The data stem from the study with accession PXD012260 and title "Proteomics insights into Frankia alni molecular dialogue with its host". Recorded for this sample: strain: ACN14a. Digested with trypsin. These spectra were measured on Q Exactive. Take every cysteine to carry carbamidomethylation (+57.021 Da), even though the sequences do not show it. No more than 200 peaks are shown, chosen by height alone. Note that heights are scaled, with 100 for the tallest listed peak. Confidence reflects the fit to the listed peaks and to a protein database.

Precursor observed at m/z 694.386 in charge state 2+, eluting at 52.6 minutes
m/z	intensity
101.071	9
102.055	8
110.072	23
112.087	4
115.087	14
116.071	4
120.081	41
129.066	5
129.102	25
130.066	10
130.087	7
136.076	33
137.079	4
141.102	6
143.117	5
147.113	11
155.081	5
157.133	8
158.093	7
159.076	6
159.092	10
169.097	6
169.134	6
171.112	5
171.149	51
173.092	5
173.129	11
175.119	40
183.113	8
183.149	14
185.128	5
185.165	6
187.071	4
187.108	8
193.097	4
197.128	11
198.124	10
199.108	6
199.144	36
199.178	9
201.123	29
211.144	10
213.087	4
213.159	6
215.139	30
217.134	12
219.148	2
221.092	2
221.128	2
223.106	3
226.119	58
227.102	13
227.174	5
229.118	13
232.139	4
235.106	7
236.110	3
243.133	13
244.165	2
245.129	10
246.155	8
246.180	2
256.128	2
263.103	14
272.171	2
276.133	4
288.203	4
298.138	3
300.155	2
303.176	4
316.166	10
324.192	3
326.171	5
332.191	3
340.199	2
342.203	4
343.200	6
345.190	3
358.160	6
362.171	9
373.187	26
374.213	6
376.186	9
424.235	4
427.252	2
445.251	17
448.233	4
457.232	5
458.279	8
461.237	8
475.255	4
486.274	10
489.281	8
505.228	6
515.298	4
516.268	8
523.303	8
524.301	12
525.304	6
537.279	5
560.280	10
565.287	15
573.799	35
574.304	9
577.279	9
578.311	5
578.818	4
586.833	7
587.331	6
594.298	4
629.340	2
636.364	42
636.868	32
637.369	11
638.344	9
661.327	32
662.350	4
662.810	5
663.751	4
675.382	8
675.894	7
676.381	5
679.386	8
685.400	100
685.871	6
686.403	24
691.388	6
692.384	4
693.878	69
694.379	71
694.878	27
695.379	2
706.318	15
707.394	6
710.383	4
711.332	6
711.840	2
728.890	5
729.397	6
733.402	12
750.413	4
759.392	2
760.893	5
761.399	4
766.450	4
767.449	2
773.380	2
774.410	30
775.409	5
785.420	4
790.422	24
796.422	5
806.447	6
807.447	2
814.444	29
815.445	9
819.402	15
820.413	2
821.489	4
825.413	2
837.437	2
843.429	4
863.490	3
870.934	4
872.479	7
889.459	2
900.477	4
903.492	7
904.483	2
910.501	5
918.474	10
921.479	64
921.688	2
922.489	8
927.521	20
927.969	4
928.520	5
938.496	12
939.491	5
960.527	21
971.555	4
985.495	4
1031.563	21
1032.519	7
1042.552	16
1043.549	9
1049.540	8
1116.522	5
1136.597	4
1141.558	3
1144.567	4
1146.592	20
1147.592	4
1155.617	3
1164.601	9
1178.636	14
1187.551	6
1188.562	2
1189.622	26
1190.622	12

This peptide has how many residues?
Length: 13 residues.

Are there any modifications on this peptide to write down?
No modification to report.

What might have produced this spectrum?
VVFDLEPVGGTVR (secure)

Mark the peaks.
y1	175.119
y5	489.281
y7	685.400
y7^2	343.200
y8	814.444
y9	927.521
y10	1042.552
y11	1189.622
b2	199.144
b4	461.237
y1-17	158.093
y9-17	910.501
b9-18	938.496
a2	171.149
prec-17^2	685.871
prec^2	694.379
EPV internal	326.171
DLE internal	358.160
VFD internal	362.171
FDL internal	376.186
VFDL internal	475.255
FDLE internal	505.228
E immonium	102.055
R-17 immonium	112.087
F immonium	120.081
y7 13C	686.403
prec^2 13C	694.878
prec^2 13C2	695.379
y8 13C	815.445
y9 13C	928.520
b9-18 13C	939.491
y10 13C	1043.549
y11 13C	1190.622

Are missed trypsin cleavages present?
Zero missed sites.

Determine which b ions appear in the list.
b2 and b4.

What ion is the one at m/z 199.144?
m/z 199.144 is assigned as b2, that is, the first 2 residues (VV), charge 1+.